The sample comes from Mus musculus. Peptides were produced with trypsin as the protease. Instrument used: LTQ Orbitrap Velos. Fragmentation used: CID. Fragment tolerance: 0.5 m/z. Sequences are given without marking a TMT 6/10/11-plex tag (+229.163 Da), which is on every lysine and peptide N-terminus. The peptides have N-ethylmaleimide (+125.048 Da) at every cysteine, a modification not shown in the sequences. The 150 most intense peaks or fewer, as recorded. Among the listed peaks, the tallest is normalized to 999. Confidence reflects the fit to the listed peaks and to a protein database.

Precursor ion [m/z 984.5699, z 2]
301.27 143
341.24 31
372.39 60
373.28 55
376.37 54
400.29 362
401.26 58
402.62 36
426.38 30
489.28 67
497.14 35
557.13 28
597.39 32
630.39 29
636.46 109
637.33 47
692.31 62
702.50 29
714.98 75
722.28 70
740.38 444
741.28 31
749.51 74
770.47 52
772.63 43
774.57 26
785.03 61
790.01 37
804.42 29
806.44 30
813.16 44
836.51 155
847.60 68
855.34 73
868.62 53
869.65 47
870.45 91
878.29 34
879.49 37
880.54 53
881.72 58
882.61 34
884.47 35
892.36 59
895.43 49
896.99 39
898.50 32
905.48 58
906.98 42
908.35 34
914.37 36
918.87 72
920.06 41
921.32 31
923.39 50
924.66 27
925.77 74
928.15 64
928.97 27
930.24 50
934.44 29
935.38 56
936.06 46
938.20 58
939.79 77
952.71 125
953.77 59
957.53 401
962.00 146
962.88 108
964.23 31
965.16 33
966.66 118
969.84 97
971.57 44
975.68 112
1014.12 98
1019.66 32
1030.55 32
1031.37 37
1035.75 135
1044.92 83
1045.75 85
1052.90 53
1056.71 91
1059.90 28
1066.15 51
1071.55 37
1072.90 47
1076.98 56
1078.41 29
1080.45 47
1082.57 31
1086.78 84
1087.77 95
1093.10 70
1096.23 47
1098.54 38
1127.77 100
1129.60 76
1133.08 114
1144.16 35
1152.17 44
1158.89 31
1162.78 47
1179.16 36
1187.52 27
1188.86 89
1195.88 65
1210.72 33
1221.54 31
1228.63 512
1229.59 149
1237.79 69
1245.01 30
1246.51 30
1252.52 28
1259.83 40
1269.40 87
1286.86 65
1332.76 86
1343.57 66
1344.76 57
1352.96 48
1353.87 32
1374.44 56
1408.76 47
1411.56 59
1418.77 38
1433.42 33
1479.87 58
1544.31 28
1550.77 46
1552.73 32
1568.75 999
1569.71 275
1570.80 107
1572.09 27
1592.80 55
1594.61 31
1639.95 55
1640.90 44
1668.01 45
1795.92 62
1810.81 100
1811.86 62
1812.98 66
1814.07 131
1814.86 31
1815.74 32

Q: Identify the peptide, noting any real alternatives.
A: AVPQDTGFSSLFLK - almost certain

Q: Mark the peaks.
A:
- y12, 1568.75
- y9, 1228.63
- b5, 740.38
- b2, 400.29
- y12 iso1, 1569.71
- y5, 836.51
- y9 iso1, 1229.59
- b1, 301.27
- precursor-H2O^2, 975.68
- y3, 636.46
- y8, 1127.77
- a7, 870.45
- b11, 1332.76
- b8, 1045.75
- y4, 749.51
- y2, 489.28
- a2, 372.39
- b12, 1479.87
- b2 iso1, 401.26
- b13, 1592.80
- y1, 376.37
- b7-H2O, 880.54
- y3 iso1, 637.33
- y13, 1668.01
- y9-H2O, 1210.72
- a4, 597.39
- b7, 898.50
- b5 iso1, 741.28

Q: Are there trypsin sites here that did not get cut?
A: None present.